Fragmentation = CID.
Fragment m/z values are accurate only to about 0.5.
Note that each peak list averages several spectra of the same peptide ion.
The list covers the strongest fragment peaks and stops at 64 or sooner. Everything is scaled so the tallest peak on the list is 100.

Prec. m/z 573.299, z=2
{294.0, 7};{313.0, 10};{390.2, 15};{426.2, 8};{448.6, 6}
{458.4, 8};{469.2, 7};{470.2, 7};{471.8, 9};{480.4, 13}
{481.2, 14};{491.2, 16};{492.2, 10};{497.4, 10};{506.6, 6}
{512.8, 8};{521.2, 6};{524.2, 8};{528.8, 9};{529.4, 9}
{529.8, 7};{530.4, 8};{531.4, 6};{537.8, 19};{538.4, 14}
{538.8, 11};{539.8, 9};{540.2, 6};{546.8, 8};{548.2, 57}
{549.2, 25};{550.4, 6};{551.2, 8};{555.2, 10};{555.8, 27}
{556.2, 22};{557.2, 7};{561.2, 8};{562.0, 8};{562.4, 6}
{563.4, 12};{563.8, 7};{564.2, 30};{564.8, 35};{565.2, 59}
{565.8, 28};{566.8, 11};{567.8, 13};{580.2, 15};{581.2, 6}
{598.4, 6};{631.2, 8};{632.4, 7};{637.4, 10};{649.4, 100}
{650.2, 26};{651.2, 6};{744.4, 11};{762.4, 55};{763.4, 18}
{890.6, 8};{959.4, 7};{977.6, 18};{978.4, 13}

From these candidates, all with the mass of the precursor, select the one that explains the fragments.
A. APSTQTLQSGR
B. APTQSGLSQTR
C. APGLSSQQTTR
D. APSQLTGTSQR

APSQLTGTSQR, option D. Match counts for b and y ions: 3 for A, 3 for B, 4 for C and 10 for D.

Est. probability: 0.99
Peak labels: 649.4 [y6] | 565.2 [p-17^2] | 548.2 [y5] | 762.4 [y7] | 564.2 [p-18^2] | 549.2 [y5 13C] | 537.8 [y10^2] | 977.6 [y9] | 763.4 [y7 13C] | 491.2 [y4] | 390.2 [y3] | 580.2 [b6-18] | 978.4 [y9 13C] | 744.4 [y7-18] | 497.4 [b5] | 637.4 [b7-18] | 890.6 [y8] | 959.4 [y9-18] | 598.4 [b6]